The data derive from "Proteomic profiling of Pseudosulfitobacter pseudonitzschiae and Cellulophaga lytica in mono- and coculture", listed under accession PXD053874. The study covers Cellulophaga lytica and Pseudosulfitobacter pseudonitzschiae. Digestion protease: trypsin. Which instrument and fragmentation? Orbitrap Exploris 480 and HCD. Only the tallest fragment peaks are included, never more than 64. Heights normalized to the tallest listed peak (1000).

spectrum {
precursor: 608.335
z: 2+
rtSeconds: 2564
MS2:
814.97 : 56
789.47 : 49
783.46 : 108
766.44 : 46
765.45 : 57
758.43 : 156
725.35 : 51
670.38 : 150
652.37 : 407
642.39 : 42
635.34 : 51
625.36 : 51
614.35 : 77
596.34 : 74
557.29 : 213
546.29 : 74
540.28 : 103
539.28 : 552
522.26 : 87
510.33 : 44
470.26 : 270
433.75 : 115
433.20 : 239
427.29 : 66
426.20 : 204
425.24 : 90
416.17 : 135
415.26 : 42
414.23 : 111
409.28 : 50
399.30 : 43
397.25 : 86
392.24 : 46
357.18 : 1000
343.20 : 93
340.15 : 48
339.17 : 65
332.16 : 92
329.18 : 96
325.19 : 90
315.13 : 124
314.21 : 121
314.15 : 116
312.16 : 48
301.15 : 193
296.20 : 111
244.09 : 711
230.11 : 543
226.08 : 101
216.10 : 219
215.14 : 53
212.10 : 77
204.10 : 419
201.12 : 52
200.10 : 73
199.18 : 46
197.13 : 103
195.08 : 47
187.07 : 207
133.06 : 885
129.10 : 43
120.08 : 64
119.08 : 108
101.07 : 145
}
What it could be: {"NELLSIITQAN": 0.99}
Chemical formula: C52H90N14O19
Explained intensity: 81%
Backbone bonds with an ion: 9 of 10
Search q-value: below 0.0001
Protein: Thioredoxin (Celly_3187, F0REI9)
Position in protein: 88-98
Taxon: Cellulophaga lytica
Measured neutral mass: 1214.655 Da
Fragment ions: 357.18 b3; 133.06 y1; 244.09 b2; 539.28 b5-H2O; 230.11 int(TQ); 204.10 y2; 652.37 b6-H2O; 470.26 b4; 433.20 y4; 216.10 a2; 557.29 b5; 187.07 y2-NH3; 301.15 int(TQA); 670.38 b6; 101.07 immonium Q; 416.17 y4-NH3; 315.13 y3-NH3; 314.21 int(LLS); 314.15 y3-H2O; 296.20 int(LLS-H2O); 783.46 b7; 197.13 int(IT-H2O); 226.08 b2-H2O; 329.18 a3; 343.20 int(ITQ); 332.16 y3; 325.19 int(ITQ-H2O); 212.10 int(TQ-H2O); 546.29 y5; 200.10 int(QA); 427.29 int(LLSI); 339.17 b3-H2O; 765.45 b7-H2O; 215.14 int(IT); 201.12 int(LS); 340.15 b3-NH3; 766.44 b7-NH3; 415.26 int(SIIT); 642.39 a6